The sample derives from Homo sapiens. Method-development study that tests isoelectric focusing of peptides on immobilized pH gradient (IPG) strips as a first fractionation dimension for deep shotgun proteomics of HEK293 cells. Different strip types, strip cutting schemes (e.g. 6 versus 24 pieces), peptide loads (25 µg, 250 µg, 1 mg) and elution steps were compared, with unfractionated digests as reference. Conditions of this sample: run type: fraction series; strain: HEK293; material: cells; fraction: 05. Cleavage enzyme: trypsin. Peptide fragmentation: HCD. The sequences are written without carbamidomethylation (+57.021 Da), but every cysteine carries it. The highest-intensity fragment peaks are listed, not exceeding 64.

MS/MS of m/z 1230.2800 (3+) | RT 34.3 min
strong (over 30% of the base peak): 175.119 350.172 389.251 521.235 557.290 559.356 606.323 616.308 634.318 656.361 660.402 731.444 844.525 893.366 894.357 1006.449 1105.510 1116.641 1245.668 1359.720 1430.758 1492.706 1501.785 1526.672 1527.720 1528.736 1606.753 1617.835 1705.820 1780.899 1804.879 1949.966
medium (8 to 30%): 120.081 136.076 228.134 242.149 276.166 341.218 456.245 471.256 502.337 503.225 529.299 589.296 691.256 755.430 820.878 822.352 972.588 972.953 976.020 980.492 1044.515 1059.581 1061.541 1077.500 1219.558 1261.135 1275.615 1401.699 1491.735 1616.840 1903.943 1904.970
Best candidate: YGSAAALPSNSFTSGDIVGLYDAANEGSQLATGILTR selected as M+1 [highly likely]
Modifications: none
Intensity explained: 52%
From protein: DNA-binding protein SMUBP-2 (IGHMBP2, P38935)
Taxon: Homo sapiens
Measured neutral mass: 3687.818 Da (M+1 peak)
Identified fragments:
- 120.081: imm F
- 136.076: imm Y
- 175.119: y1
- 242.149: int QL
- 276.166: y2
- 389.251: y3
- 502.337: y4
- 503.225: b6-H2O
- 521.235: b6
- 559.356: y5
- 606.323: a7
- 616.308: b7-H2O
- 634.318: b7
- 660.402: y6
- 731.444: y7
- 844.525: y8
- 972.588: y9
- 1116.641: y11
- 1245.668: y12
- 1359.720: y13
- 1430.758: y14
- 1501.785: y15
- 1526.672: b16
- 1616.840: y16
- 1617.835: y16 isotope
- 1949.966: y19